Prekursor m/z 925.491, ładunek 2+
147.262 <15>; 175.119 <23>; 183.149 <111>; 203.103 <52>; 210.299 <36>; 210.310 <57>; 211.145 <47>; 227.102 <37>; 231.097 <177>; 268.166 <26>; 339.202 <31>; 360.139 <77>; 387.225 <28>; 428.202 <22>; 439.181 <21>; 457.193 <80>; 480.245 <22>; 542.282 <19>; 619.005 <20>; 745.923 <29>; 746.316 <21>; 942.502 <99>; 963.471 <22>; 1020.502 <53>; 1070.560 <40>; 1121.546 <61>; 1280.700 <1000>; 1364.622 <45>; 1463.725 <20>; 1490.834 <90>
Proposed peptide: TEEPIPLQYSFELKR (confidence 0.99)
Modified residues: none | Molecular formula: C85H132N20O26 | Monoisotopic mass: 1848.9622 Da | Share of listed intensity explained: 80% | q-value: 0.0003 | Protein match: Uncharacterized protein (NCAV_1181, A0A2K5ARR9) | Residues: 204-218 | Precursor neutral mass: 1848.967 Da
Peak annotations: 175.119 = y1+, 183.149 = internal PI-CO, 203.103 = a2+, 211.145 = internal PI, 227.102 = internal EP, 231.097 = b2+, 339.202 = internal PLQ, 360.139 = b3+, 439.181 = b4-H2O+, 457.193 = b4+, 745.923 = y12++, 942.502 = y7+, 1070.560 = y8+, 1280.700 = y10+, 1490.834 = y12+

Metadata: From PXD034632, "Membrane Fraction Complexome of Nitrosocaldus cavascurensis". The origin of the sample is Candidatus Nitrosocaldus cavascurensis. enzyme=trypsin. Measured on Q Exactive HF. Note that fragments of known charge are reported as if singly charged.